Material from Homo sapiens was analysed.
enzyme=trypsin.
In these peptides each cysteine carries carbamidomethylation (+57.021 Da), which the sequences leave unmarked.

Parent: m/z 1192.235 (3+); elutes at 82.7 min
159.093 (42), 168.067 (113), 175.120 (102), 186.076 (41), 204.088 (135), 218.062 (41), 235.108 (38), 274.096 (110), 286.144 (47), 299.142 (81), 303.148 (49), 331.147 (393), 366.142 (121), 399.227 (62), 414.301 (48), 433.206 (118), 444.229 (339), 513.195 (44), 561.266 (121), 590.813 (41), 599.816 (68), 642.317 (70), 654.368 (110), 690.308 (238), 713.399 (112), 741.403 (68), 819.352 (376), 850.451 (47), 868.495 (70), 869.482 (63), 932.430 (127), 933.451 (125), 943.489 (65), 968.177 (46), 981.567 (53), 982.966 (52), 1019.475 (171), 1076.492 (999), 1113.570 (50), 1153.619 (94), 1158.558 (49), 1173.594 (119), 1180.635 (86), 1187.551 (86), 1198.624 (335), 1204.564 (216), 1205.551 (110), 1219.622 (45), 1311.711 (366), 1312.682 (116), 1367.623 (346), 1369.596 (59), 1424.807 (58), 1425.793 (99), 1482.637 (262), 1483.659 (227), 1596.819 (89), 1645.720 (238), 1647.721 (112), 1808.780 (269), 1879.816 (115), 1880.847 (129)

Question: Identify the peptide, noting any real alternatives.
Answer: CGILPISQESLLLGDVAYYDYQGSLEEQEER
Match confidence: 99%

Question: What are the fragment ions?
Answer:
| m/z | ion |
|---|---|
| 175.12 | y(1) |
| 433.21 | y(3) |
| 561.27 | y(4) |
| 690.31 | y(5) |
| 819.35 | y(6) |
| 932.43 | y(7) |
| 1019.48 | y(8) |
| 1076.49 | y(9) |
| 1204.56 | y(10) |
| 1367.62 | y(11) |
| 1482.64 | y(12) |
| 1645.72 | y(13) |
| 1808.78 | y(14) |
| 1879.82 | y(15) |
| 218.06 | b(2) |
| 331.15 | b(3) |
| 444.23 | b(4) |
| 654.37 | b(6) |
| 741.40 | b(7) |
| 1198.62 | b(11) |
| 1311.71 | b(12) |
| 1424.81 | b(13) |
| 1596.82 | b(15) |
| 1180.64 | b(11)-H2O |
| 303.15 | a(3) |
| 235.11 | int AY |
| 286.14 | int LGD |
| 399.23 | int LLGD |
| 642.32 | int PISQES |

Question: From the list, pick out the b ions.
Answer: b2, b3, b4, b6, b7, b11, b12, b13 and b15.

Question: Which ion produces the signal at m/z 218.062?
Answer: The ion b(2) accounts for m/z 218.062: the first 2 residues (CG), charge 1+.

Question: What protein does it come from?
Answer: Gamma-adducin (ADD3, Q9UEY8), residues 245 to 275.

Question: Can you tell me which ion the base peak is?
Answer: m/z: 1076.492 | Ion: y(9) | Description: the last 9 residues (GSLEEQEER), charge 1+